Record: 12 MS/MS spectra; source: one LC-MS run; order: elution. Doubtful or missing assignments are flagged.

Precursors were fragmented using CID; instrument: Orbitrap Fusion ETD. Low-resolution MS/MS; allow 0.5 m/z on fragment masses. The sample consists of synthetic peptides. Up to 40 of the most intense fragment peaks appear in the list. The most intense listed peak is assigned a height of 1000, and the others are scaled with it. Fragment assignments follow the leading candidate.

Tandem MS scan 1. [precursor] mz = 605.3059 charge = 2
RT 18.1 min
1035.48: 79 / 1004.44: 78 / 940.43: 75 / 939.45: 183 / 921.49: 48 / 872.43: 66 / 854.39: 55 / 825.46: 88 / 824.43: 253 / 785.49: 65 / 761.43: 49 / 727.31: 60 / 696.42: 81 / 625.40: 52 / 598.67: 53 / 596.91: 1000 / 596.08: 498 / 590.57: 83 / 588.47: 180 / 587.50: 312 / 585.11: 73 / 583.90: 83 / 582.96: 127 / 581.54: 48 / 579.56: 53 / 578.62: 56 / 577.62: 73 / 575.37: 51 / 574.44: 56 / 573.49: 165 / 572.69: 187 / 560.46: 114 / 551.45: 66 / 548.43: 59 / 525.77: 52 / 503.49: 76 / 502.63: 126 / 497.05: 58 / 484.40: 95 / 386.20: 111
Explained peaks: b3 (386.20), y10²⁺ (548.43), p-H2O²⁺ (596.08), y5 (625.40), y6 (696.42), b8 (785.49), y8 (824.43), y8 M+1 (825.46), b9-H2O (854.39), b9 (872.43), y9-H2O (921.49), y9 (939.45), y9 M+1 (940.43), b10 (1035.48)
Best candidate: NRDGAASLSYR (prob. 99%)
Elemental formula: C49H80N18O18; Calculated monoisotopic mass: 1208.5898 Da; Cleavages seen: 8 of 10; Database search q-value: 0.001; Residues the ladder does not order: G4-A5, S7-L8

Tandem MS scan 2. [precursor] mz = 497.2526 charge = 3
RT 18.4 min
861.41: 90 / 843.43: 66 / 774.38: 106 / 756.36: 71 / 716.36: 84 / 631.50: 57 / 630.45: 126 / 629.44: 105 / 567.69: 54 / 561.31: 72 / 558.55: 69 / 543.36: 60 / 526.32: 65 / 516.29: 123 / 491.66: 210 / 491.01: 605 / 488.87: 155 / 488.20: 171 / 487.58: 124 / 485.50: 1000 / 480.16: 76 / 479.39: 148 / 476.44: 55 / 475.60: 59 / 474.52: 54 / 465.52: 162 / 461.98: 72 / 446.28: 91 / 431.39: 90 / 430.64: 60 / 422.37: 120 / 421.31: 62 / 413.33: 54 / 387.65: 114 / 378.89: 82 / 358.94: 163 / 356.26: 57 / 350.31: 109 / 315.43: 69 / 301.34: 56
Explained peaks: b3 (356.26), b6²⁺ (358.94), y8²⁺ or b7²⁺ (387.65), b8²⁺ (430.64), y9²⁺ (431.39), y4 (446.28), y10²⁺ (487.58), p-H2O³⁺ (491.01), b4 (516.29), y5-NH3 (526.32), y5 (543.36), y11²⁺ (567.69), b5 (629.44), y6 (630.45), y6 M+1 (631.50), b6 (716.36), y8 (774.38), y9 (861.41)
Best candidate: KVQC(+57.02)LSGSSD(-18.01)GTIR (prob. 45%); or KVQC(+57.02)LSGSS(-18.01)DGTIR (prob. 30%); or KVQC(+57.02)LSGSSDGT(-18.01)IR (prob. 10%); or something unlisted (prob. 15%)

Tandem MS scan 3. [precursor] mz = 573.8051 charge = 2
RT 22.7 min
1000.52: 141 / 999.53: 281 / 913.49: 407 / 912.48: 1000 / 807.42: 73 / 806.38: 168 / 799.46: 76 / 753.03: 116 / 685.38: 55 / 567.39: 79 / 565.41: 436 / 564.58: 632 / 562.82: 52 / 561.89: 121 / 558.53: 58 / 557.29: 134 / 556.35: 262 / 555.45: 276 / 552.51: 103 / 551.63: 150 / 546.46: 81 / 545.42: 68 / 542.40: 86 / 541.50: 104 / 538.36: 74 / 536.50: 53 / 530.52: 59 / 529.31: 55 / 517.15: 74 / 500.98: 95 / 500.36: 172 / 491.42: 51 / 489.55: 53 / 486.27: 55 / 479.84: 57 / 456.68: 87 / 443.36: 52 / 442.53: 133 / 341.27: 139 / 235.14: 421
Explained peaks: y2 (235.14), b3 (341.27), b9²⁺ (500.36), a5 (529.31), p-H2O²⁺ (564.58), b6 (685.38), b7 (799.46), y7 (806.38), y7 M+1 (807.42), b8 (912.48), b8 M+1 (913.49), b9 (999.53)
Best candidate: KLVTDQNISE (prob. 99%)
Elemental formula: C48H83N13O19; Calculated monoisotopic mass: 1145.5928 Da; Cleavages seen: 5 of 9; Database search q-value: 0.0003; Residues the ladder does not order: K1-V3, T4-Q6

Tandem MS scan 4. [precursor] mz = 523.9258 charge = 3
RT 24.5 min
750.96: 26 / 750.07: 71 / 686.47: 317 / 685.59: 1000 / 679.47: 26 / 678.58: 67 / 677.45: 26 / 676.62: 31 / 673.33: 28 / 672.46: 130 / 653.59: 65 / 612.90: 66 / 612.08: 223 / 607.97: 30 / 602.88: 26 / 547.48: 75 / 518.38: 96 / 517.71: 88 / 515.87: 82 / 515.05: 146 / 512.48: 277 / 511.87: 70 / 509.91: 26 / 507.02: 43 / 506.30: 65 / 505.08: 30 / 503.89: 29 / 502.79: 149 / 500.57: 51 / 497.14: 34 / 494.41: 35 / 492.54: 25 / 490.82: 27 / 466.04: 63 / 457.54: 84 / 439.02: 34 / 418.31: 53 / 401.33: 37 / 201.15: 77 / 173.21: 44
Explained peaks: none made
Best candidate: no confident match

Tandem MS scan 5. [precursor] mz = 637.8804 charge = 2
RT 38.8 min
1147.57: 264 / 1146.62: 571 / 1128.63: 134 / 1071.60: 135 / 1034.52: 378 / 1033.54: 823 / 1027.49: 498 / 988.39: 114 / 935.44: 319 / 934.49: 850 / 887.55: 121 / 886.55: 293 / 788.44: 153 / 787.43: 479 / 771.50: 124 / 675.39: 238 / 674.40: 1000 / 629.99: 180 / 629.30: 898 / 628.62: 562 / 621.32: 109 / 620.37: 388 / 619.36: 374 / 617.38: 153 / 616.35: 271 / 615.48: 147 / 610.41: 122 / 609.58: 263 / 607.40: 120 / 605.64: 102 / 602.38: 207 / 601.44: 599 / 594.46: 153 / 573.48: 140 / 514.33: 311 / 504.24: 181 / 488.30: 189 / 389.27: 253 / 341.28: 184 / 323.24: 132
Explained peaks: b3-H2O (323.24), b3 (341.28), y4 (389.27), b4 (488.30), y5 (504.24), a5 (573.48), b5 (601.44), b5 M+1 (602.38), p-H2O²⁺ (629.30), y7 (674.40), y7 M+1 (675.39), b7 (771.50), y8 (787.43), y8 M+1 (788.44), b8 (886.55), b8 M+1 (887.55), y9 (934.49), y9 M+1 (935.44), y10 (1033.54), y10 M+1 (1034.52), b10 (1071.60), b11 (1128.63), y11 (1146.62), y11 M+1 (1147.57)
Best candidate: KLVFLGLDNAGK (prob. 99%)
Elemental formula: C59H99N15O16; Calculated monoisotopic mass: 1273.7394 Da; Cleavages seen: 9 of 11; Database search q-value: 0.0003; Residues the ladder does not order: G6-L7, N9-A10

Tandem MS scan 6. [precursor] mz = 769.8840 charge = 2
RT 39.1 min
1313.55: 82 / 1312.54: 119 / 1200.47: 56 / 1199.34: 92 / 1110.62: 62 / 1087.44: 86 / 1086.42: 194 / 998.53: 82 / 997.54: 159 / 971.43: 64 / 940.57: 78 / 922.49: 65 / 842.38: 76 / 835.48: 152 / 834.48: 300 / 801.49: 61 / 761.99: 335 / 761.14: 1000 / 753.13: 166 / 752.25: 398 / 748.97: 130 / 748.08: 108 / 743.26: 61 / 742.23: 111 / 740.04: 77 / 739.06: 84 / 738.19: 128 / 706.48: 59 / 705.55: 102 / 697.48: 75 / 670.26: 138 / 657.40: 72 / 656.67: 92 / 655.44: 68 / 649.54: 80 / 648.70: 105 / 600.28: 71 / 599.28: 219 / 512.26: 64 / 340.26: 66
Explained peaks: b3 (340.26), y4 (512.26), y5 (599.28), y12²⁺ (656.67), y6 (670.26), b6 (697.48), p-H2O²⁺ (761.14), y8 (842.38), b9-H2O (922.49), b9 (940.57), y9 (971.43), y10 (1086.42), y10 M+1 (1087.44), y12 (1312.54), y12 M+1 (1313.55)
Best candidate: IILLDEATASM(+31.99)DSK (prob. 85%); or something unlisted (prob. 15%)
Elemental formula: C64H111N15O26S; Calculated monoisotopic mass: 1537.7545 Da; Cleavages seen: 8 of 13; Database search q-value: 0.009; Residues the ladder does not order: A7-T8, M11-K14

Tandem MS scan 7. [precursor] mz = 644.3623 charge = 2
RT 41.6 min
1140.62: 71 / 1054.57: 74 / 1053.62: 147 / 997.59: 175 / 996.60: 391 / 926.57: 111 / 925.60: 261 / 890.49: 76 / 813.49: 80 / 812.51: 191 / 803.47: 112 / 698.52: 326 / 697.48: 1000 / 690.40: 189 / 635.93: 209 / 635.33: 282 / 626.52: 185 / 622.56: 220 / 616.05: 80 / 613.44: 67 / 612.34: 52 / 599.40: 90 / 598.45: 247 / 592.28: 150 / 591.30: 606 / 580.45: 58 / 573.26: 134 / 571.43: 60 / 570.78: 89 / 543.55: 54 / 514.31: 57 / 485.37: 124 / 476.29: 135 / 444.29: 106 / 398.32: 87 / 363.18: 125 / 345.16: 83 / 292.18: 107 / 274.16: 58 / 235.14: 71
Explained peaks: y2 (235.14), y3-H2O (274.16), y3 (292.18), y4-H2O (345.16), y4 (363.18), b4 (398.32), y5 (476.29), b5 (485.37), y6-H2O (573.26), b6-H2O (580.45), y6 (591.30), y6 M+1 (592.28), b6 (598.45), b6 M+1 (599.40), p-H2O²⁺ (635.33), y7 (690.40), b7 (697.48), b7 M+1 (698.52), y8 (803.47), b8 (812.51), b8 M+1 (813.49), y9 (890.49), b9 (925.60), b9 M+1 (926.57), b10 (996.60), b10 M+1 (997.59), b11 (1053.62), b11 M+1 (1054.57), b12 (1140.62)
Best candidate: VGKLSLVDLAGSE (prob. 99%)
Elemental formula: C56H98N14O20; Calculated monoisotopic mass: 1286.7082 Da; Cleavages seen: 9 of 12; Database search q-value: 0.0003; Residues the ladder does not order: V1-L4

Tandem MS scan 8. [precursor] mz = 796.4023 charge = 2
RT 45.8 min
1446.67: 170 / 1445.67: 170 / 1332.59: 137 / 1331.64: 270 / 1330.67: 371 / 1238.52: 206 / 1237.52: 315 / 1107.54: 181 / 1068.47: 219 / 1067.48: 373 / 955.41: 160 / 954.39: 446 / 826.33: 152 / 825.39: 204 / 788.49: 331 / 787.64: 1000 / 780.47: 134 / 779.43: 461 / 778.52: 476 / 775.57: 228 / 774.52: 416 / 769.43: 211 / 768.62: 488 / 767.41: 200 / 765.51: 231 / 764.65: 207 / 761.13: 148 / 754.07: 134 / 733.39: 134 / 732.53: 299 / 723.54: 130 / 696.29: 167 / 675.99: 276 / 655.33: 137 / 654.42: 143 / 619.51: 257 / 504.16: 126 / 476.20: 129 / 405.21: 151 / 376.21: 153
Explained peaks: y10²⁺ (619.51), y11²⁺ (675.99), y5 (696.29), b13²⁺ or y12-H2O²⁺ (723.54), y12²⁺ (732.53), y13²⁺ (761.13), b8 (767.41), p-H2O²⁺ (787.64), y6 (825.39), y7 (954.39), y7 M+1 (955.41), y8 (1067.48), y8 M+1 (1068.47), y10 (1237.52), y10 M+1 (1238.52), b12 (1330.67), b12 M+1 (1331.64), b13 (1445.67), y12-NH3 (1446.67)
Best candidate: AGLLGLLEEM(+31.99)RDDK (prob. 85%); or something unlisted (prob. 15%)
Elemental formula: C66H114N18O25S; Calculated monoisotopic mass: 1590.7923 Da; Cleavages seen: 10 of 13; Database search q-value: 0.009; Residues the ladder does not order: G5-L6, M10-D12

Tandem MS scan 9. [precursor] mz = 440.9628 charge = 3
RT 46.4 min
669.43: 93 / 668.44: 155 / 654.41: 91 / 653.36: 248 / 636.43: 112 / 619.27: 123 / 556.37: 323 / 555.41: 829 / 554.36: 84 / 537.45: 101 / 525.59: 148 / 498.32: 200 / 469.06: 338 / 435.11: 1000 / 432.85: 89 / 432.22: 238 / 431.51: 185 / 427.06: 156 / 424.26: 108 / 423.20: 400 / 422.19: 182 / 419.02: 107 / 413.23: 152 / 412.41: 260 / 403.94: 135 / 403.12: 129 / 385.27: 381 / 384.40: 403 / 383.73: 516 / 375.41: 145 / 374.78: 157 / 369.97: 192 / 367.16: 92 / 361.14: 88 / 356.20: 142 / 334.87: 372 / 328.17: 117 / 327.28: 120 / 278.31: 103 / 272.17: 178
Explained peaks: y2 (272.17), b6²⁺ (327.28), y6²⁺ (334.87), b7-H2O²⁺ or y10³⁺ (374.78), b7²⁺ (383.73), y7²⁺ (384.40), y3 (385.27), b8²⁺ (412.41), p-H2O³⁺ (435.11), b9²⁺ (469.06), y4 (498.32), b10²⁺ (525.59), b5 (554.36), y5 (555.41), y5 M+1 (556.37), b6 (653.36), b6 M+1 (654.41), y6 (668.44)
Best candidate: QAKIIVLGLLPR (prob. 99%)
Elemental formula: C62H113N17O14; Calculated monoisotopic mass: 1319.8653 Da; Cleavages seen: 6 of 11; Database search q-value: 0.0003; Residues the ladder does not order: Q1-I5, P11-R12

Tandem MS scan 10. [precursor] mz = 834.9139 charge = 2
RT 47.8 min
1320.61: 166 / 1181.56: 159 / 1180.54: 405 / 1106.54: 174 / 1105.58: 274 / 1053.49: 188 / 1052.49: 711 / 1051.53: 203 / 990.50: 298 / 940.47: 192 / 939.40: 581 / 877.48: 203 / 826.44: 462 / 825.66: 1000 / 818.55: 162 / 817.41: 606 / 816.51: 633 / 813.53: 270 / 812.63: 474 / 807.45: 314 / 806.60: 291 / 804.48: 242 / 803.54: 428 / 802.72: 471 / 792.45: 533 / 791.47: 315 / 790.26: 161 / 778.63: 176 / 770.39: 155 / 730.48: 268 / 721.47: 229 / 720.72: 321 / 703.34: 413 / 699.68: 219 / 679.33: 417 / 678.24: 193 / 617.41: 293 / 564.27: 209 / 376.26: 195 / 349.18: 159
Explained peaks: y3 (349.18), b3 (376.26), y5 (564.27), b5 (617.41), y6 (679.33), b6 (730.48), y13²⁺ (778.63), y7 (792.45), p-H2O²⁺ (825.66), b7 (877.48), y8 (939.40), y8 M+1 (940.47), b8 (990.50), y9 (1052.49), y9 M+1 (1053.49), b9 (1105.58), b9 M+1 (1106.54), y10 (1180.54), y10 M+1 (1181.56), b11 (1320.61)
Best candidate: LDFLQLM(+15.99)IDSQN(+0.98)SK (prob. 95%)
Elemental formula: C72H117N17O26S; Calculated monoisotopic mass: 1667.8076 Da; Cleavages seen: 9 of 13; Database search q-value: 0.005; Residues the ladder does not order: D2-F3, S10-Q11, N12-K14

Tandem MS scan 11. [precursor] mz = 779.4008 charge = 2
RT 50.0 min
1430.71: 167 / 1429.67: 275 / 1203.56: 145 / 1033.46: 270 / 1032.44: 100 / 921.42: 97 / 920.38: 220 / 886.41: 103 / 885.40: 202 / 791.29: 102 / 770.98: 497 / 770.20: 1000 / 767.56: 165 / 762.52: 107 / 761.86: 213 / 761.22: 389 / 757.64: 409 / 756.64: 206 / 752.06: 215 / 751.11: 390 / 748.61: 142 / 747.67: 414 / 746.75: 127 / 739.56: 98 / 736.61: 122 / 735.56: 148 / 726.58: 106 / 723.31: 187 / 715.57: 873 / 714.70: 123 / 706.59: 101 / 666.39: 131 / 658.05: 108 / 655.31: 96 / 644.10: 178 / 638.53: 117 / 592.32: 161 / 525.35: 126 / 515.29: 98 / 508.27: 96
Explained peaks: y8-H2O²⁺ or b6-NH3 (508.27), y4 (515.29), b6 (525.35), b7 (638.53), b13²⁺ or y12-H2O²⁺ (706.59), y12²⁺ (715.57), b8 (767.56), p-H2O²⁺ (770.20), y6 (791.29), y7 (920.38), y7 M+1 (921.42), y8 (1033.46), y10 (1203.56), y12 (1429.67), y12 M+1 (1430.71)
Best candidate: AGLLGLLEEM(+15.99)RDD(-18.01)K (prob. 45%); or AGLLGLLEEM(+15.99)RD(-18.01)DK (prob. 25%); or AGLLGLLEE(-18.01)M(+15.99)RDDK (prob. 15%); or something unlisted (prob. 15%)

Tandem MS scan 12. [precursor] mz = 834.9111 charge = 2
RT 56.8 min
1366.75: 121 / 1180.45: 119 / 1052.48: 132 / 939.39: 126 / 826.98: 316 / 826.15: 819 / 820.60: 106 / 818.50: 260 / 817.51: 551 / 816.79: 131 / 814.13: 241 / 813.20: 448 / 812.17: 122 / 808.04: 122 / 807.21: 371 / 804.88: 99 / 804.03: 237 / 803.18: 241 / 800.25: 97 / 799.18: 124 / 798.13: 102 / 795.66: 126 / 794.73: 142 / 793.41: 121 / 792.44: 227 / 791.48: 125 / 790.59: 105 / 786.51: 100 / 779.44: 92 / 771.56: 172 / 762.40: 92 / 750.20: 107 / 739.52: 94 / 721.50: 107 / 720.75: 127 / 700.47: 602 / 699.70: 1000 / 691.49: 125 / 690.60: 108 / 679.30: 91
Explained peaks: y6 (679.30), y7 (792.44), y7 M+1 (793.41), p-H2O²⁺ (826.15), y8 (939.39), y9 (1052.48), y10 (1180.45)
Best candidate: LDFLQLM(+15.99)IDSQN(+0.98)SK (prob. 70%); or LDFLQLM(+15.99)IDSQ(+0.98)NSK (prob. 15%); or something unlisted (prob. 15%)